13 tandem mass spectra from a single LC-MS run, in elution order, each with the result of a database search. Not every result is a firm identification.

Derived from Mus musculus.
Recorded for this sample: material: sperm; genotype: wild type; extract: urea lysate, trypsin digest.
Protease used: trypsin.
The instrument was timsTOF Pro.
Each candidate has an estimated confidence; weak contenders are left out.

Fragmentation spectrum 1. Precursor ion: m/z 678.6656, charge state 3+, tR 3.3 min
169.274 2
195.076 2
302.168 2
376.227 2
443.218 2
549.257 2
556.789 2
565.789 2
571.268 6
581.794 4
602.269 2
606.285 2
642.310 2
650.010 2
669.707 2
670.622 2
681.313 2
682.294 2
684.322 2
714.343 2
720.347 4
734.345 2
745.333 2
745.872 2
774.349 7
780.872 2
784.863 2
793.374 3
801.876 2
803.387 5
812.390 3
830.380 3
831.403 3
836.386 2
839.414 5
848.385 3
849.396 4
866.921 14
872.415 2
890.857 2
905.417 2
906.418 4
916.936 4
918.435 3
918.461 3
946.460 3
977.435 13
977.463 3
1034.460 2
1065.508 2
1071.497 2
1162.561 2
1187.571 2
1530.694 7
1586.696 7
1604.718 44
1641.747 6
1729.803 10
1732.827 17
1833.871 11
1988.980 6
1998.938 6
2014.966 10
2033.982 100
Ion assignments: {"2033.982": "precursor", "1604.718": "y13", "1732.827": "y14", "866.921": "y14(2+)", "1833.871": "y15", "1586.696": "y13-H2O", "571.268": "PETDK internal", "1641.747": "b14-H2O", "720.347": "y6", "581.794": "y9(2+)", "830.380": "b14(2+)", "848.385": "y7", "681.313": "y11-NH3(2+)", "745.333": "y12-H2O(2+)", "1162.561": "y9", "1034.460": "y8", "302.168": "b3"}
Potential peptides:
1. SLTKPETDKE(cam)QESEVEK (confidence 30%)
2. SLTKPETDK(cam)EQESEVEK (confidence 20%)
3. SLTKPETDKEQESEVE(cam)K (confidence 10%)
4. SLTKPETDKEQE(cam)SEVEK (confidence 5%)
The doubt is over which residue is modified.

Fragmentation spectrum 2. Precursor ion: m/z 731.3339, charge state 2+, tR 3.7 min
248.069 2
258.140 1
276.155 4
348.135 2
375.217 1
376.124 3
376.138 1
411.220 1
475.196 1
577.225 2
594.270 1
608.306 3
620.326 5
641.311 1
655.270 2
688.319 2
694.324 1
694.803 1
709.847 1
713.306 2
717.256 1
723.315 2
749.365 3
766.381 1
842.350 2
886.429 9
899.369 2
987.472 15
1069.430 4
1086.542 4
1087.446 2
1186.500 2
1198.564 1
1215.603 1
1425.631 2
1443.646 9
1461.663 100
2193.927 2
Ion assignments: {"1461.663": "precursor", "987.472": "y9", "886.429": "y8", "620.326": "y6", "1086.542": "y10", "276.155": "y2", "1069.430": "b10-H2O", "376.124": "b3", "749.365": "y7", "1186.500": "b11", "713.306": "b6", "1087.446": "b10", "248.069": "b2", "899.369": "b8", "842.350": "b7", "348.135": "a3", "375.217": "y3", "475.196": "b4", "258.140": "y2-H2O"}
Potential peptides:
1. SC(cam)QVTHEGSTVEK (confidence 99%)
Mods: carbamidomethylation on C2; Molecular formula: C58H96N18O24S; Theoretical neutral mass: 1460.6566 Da; Order not shown by the fragments: S1-C2, S9-T10, E12-K13

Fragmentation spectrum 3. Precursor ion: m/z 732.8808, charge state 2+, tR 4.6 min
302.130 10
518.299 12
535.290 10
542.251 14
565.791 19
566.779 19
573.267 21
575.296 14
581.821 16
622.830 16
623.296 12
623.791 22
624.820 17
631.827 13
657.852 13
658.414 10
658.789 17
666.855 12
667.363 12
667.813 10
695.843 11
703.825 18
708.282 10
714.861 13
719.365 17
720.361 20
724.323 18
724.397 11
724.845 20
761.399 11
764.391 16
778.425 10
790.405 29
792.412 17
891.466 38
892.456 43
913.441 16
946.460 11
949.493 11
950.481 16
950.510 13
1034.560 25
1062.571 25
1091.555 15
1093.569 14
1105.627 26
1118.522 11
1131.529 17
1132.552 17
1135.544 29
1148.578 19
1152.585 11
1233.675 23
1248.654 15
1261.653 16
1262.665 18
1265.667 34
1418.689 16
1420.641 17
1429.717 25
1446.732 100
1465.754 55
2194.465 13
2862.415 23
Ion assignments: {"1265.667": "y12", "1233.675": "a12", "565.791": "b11-H2O(2+)", "1148.578": "b11", "1262.665": "b12 13C", "624.820": "y12-NH3(2+)", "622.830": "b12-NH3(2+)", "1261.653": "b12", "913.441": "y9", "1248.654": "y12-NH3", "1091.555": "b10", "542.251": "y6-NH3", "657.852": "b13-H2O(2+)", "667.363": "b13(2+) 13C", "666.855": "b13(2+)", "761.399": "b7-NH3", "946.460": "b9-NH3", "535.290": "b5-NH3", "778.425": "b7"}
Potential peptides:
1. QAPVRPEQGQGLAN (confidence 99%)
Mods: none; Molecular formula: C61H101N21O21; Theoretical neutral mass: 1463.7481 Da; Order not shown by the fragments: Q1-A2, P3-R5, P6-E7, Q8-Q10

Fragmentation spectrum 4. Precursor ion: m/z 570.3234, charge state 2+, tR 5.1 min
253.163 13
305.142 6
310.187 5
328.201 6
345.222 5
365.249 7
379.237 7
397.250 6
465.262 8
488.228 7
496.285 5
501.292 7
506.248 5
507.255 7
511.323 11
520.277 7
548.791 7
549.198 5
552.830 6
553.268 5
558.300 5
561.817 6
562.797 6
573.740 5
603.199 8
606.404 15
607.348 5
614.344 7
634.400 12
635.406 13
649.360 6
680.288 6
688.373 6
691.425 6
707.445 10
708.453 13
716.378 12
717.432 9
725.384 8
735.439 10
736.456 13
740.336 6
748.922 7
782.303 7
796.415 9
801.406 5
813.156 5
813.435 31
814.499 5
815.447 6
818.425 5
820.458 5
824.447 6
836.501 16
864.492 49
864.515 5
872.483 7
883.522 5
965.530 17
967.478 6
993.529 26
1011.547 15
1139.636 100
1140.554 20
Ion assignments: {"1139.636": "precursor", "864.492": "b7", "813.435": "y7", "993.529": "b8", "965.530": "a8", "606.404": "a5", "634.400": "b5", "716.378": "y6", "735.439": "b6", "717.432": "b6-H2O", "796.415": "y7-NH3", "488.228": "y4-H2O", "561.817": "precursor-NH3(2+)", "310.187": "b2-NH3", "506.248": "y4"}
Potential peptides:
1. (cam)-IRPPLTEEK (confidence 65%)

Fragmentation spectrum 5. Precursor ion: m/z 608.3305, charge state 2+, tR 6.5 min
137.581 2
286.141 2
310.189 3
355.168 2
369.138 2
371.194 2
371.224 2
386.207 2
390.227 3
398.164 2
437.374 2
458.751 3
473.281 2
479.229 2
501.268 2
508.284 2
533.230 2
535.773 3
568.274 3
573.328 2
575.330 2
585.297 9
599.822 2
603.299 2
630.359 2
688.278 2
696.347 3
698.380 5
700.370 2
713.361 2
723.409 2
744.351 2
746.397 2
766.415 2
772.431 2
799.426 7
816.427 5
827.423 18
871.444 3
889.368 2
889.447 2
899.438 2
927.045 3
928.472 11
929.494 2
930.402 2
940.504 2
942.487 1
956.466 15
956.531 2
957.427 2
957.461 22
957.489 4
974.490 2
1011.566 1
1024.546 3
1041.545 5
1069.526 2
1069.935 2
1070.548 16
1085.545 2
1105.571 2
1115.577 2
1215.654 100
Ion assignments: {"1215.654": "precursor", "827.423": "b6", "956.466": "b7", "928.472": "a7", "585.297": "b4", "799.426": "a6", "698.380": "b5", "310.189": "b2-NH3", "871.444": "y7-H2O", "568.274": "b4-NH3", "599.822": "precursor-NH3(2+)", "371.224": "y3-H2O", "889.447": "y7"}
Potential peptides:
1. (cam)-LREEIEELK (confidence 60%)

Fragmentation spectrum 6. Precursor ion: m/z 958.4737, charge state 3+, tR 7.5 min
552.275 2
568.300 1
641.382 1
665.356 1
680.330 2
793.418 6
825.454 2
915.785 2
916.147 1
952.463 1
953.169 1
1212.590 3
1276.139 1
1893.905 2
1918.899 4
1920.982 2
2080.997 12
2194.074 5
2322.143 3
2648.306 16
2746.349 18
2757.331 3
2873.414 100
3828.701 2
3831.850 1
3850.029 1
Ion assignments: {"2873.414": "precursor", "2648.306": "y29", "2080.997": "y24", "793.418": "b7", "2194.074": "y25", "2322.143": "y26", "915.785": "y30(3+)", "680.330": "b6", "552.275": "b5", "825.454": "y9", "1893.905": "b21-H2O", "952.463": "precursor-H2O(3+)", "1276.139": "y28(2+)", "665.356": "PPQTQL internal"}
Potential peptides:
1. (cam)-APPQTQLPSGASSGTGSASATHGGAPLPGTR (confidence 35%)

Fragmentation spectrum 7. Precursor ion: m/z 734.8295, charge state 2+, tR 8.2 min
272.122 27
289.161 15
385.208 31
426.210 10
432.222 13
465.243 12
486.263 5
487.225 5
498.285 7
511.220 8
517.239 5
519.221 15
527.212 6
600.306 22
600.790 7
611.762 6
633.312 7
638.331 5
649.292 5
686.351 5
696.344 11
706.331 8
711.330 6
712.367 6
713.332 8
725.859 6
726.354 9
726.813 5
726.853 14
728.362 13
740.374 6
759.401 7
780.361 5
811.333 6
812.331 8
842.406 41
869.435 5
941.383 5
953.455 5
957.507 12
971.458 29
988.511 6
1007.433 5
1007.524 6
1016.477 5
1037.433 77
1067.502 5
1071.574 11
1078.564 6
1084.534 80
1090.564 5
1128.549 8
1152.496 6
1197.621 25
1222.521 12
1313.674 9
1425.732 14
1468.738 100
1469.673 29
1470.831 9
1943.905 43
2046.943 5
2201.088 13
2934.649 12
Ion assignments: nothing assigned
Potential peptides: none found

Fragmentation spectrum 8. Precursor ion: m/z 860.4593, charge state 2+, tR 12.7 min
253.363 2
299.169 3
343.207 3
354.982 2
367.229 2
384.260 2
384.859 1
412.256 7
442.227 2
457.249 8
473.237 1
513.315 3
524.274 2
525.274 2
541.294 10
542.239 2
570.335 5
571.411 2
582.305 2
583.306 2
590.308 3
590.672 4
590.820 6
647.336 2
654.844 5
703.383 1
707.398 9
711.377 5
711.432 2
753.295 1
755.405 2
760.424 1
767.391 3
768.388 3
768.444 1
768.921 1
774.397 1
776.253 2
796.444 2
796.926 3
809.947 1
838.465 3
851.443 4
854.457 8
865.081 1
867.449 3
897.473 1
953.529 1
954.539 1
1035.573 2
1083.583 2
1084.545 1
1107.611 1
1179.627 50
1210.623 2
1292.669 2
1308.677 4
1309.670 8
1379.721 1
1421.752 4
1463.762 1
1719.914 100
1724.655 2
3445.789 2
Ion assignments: {"1719.914": "precursor", "1179.627": "y10", "541.294": "b5", "707.398": "y6", "457.249": "y4", "854.457": "y7", "412.256": "b4", "711.377": "y12(2+)", "570.335": "y5", "654.844": "y11(2+)", "1421.752": "y12", "1308.677": "y11", "851.443": "precursor-H2O(2+)", "299.169": "b3", "590.308": "y10(2+)", "767.391": "b7", "343.207": "y3", "384.260": "a4", "796.444": "y14(2+)", "954.539": "y8 13C", "473.237": "PEVF internal", "953.529": "y8"}
Potential peptides:
1. (cam)-AGLLEPEVFHLNPAR (confidence 60%)

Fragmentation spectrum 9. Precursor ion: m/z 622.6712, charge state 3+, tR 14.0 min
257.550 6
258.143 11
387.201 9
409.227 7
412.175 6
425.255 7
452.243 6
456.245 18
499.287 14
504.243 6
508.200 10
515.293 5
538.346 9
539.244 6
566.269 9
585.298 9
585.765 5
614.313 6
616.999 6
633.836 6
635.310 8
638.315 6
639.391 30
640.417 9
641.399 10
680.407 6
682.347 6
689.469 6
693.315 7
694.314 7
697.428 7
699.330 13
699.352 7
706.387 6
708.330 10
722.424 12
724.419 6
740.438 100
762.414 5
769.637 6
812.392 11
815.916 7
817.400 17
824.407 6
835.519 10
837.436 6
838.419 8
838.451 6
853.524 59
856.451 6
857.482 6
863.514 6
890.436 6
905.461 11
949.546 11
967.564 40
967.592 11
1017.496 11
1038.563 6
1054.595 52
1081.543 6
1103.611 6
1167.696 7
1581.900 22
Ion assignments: {"740.438": "y6", "853.524": "y7", "1054.595": "y9", "967.564": "y8", "639.391": "y5", "456.245": "b4", "699.330": "b6", "722.424": "y6-H2O", "949.546": "y8-H2O", "258.143": "a2", "835.519": "y7-H2O", "538.346": "y4", "425.255": "y3", "1167.696": "y10", "616.999": "precursor-NH3(3+)", "837.436": "b15-H2O(2+)"}
Potential peptides:
1. (cam)-VEGLENLSNLTTLHLR (confidence 75%)

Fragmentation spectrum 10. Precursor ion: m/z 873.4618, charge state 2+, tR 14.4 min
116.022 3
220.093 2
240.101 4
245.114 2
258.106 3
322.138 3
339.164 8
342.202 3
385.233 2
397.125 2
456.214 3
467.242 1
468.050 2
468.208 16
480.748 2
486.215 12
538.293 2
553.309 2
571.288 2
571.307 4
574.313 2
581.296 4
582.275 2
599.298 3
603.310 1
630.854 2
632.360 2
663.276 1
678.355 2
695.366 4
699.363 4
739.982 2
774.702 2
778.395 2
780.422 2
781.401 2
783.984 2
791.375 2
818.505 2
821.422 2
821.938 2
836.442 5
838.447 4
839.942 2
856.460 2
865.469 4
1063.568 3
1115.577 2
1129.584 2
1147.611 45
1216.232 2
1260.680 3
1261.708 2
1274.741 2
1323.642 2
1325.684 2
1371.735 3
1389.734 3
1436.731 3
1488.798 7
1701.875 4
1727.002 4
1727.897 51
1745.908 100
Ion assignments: {"1745.908": "precursor", "1147.611": "y9", "468.208": "b4-H2O", "486.215": "b4", "339.164": "b3-H2O", "1488.798": "y12", "699.363": "y5", "571.307": "a5", "695.366": "y11(2+)", "240.101": "b2-H2O", "581.296": "b5-H2O", "1260.680": "y10", "1371.735": "y11-H2O", "1436.731": "b12", "1389.734": "y11", "342.202": "VEL internal", "258.106": "b2", "599.298": "b5", "1129.584": "y9-H2O", "1323.642": "b11", "574.313": "y9(2+)", "780.422": "y13(2+)", "630.854": "y10(2+)"}
Potential peptides:
1. E(cam)AVELPLTHFELYK (confidence 70%)
2. (cam)-EAVELPLTHFELYK (confidence 15%)
The doubt is over which residue is modified.

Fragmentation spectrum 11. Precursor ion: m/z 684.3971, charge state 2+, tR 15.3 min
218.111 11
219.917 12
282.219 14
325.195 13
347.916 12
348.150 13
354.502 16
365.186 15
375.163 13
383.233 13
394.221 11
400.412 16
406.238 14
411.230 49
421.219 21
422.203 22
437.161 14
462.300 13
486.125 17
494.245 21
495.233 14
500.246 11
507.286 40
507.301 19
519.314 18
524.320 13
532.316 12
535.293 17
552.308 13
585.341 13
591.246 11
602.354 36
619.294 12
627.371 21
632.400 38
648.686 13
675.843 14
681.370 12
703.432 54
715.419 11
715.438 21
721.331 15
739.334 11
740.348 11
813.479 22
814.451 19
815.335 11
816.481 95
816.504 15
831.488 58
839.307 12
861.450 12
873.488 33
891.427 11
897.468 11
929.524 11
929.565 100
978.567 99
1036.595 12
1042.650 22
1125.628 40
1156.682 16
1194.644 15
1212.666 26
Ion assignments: {"929.565": "y8", "816.481": "y7", "602.354": "y5", "1042.650": "y9", "422.203": "b5-NH3", "715.438": "y6", "627.371": "y11(2+)", "421.219": "b5-H2O", "535.293": "b6-NH3", "1156.682": "y10", "524.320": "a6", "552.308": "b6"}
Potential peptides:
1. GGPNIITLAD(cam)IVK (confidence 65%)

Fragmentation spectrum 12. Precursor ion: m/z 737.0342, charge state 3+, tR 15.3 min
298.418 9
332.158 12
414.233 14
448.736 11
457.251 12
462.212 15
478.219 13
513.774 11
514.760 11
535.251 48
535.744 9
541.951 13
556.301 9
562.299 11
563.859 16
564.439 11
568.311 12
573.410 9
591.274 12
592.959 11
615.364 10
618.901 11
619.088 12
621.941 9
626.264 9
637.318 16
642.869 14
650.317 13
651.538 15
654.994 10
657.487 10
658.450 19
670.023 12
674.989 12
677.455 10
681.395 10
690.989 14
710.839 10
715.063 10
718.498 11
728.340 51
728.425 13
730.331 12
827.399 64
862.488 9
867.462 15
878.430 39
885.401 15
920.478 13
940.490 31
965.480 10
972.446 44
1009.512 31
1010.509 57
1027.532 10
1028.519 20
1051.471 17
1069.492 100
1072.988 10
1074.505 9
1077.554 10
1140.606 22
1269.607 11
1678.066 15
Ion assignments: {"1069.492": "y9", "827.399": "b7", "1010.509": "b9-NH3", "728.340": "b6", "535.251": "y9(2+)", "972.446": "y8", "940.490": "b8", "1009.512": "b9-H2O", "1140.606": "b10", "1051.471": "y9-H2O", "885.401": "y7", "332.158": "PSF internal", "568.311": "b5", "591.274": "y5", "562.299": "b10-NH3(2+)", "1269.607": "y11", "1027.532": "b9"}
Potential peptides:
1. (cam)-KPVADC(cam)VISIPSFFTDAER (confidence 40%)
2. KPVAD(cam)C(cam)VISIPSFFTDAER (confidence 20%)
3. K(cam)PVADC(cam)VISIPSFFTDAER (confidence 10%)
The doubt is over which residue is modified.

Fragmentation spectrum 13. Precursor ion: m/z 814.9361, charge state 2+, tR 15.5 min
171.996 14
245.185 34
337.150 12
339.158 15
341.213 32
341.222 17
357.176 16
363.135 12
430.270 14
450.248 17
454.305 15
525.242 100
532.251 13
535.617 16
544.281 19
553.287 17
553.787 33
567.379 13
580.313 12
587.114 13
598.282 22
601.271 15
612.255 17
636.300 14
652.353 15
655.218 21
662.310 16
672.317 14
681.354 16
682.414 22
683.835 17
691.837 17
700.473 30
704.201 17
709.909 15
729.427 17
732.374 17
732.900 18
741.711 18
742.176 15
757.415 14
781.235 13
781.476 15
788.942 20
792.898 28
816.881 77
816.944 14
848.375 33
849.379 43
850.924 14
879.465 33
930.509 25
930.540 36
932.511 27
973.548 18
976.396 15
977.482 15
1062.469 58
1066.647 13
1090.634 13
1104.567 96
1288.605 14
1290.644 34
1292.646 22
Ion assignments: {"1062.469": "y9", "848.375": "y7", "682.414": "b6", "341.222": "b3", "454.305": "b4", "781.476": "b7", "636.300": "y5", "567.379": "b5"}
Potential peptides:
1. (cam)-VLALLDVPDMTQEK (confidence 40%)